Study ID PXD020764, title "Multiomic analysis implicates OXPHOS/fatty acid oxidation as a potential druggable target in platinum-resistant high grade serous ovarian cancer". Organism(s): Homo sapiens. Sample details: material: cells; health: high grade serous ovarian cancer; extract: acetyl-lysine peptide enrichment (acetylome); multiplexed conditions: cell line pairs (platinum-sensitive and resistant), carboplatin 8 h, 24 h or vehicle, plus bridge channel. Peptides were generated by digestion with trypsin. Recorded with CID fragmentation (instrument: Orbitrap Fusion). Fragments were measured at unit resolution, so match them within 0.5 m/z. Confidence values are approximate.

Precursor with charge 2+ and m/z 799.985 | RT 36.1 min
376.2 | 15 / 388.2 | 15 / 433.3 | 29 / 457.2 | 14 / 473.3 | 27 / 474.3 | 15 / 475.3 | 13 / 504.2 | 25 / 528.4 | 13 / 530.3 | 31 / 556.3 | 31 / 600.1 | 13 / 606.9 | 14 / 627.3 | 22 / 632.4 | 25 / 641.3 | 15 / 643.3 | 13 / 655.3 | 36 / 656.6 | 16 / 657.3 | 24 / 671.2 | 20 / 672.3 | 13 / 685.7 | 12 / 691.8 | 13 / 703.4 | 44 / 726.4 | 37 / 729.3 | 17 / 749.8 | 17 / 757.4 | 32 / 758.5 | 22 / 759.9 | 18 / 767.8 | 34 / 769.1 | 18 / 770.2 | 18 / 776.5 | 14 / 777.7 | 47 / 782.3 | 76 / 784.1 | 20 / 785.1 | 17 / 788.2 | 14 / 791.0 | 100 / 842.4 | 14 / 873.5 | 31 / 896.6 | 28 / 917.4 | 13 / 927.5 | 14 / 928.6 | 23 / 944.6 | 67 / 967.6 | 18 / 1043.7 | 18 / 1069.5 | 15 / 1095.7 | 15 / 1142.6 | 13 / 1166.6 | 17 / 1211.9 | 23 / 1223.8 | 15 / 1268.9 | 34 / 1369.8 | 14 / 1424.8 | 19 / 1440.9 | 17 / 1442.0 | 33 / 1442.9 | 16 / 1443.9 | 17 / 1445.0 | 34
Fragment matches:
* 376.2 = y1 +K[TMT6plex]
* 433.3 = y2 +G
* 504.2 = y3 +A
* 632.4 = y4 +Q
* 703.4 = y5 +A
* 873.5 = y6 +K[Acetyl]
* 944.6 = y7 +A
* 1043.7 = y8 +V
* 1211.9 = y10 +PA
* 1268.9 = y11 +G
* 388.2 = b2 +[TMT6plex]-TG
* 556.3 = b4 +PA
* 655.3 = b5 +V
* 726.4 = b6 +A
* 896.6 = b7 +K[Acetyl]
* 967.6 = b8 +A
* 1095.7 = b9 +Q
* 1166.6 = b10 +A
* 1223.8 = b11 +G
* 528.4 = a4
* 627.3 = a5
* 791.0 = prec-H2O++
Rank 1: [TMT6plex]-TGPAVAK[Acetyl]AQAGK[TMT6plex], probability 99%
Mods: a TMT 6/10/11-plex tag on the N-terminus, acetylation on K7 and a TMT 6/10/11-plex tag on K12 | Calculated monoisotopic mass: 1597.9557 Da | Explained intensity: 43% | Backbone bonds with an ion: 10 of 11 | From protein: Treacle protein (TCOF1, Q13428) | Residues whose order the peaks leave open: P3-A4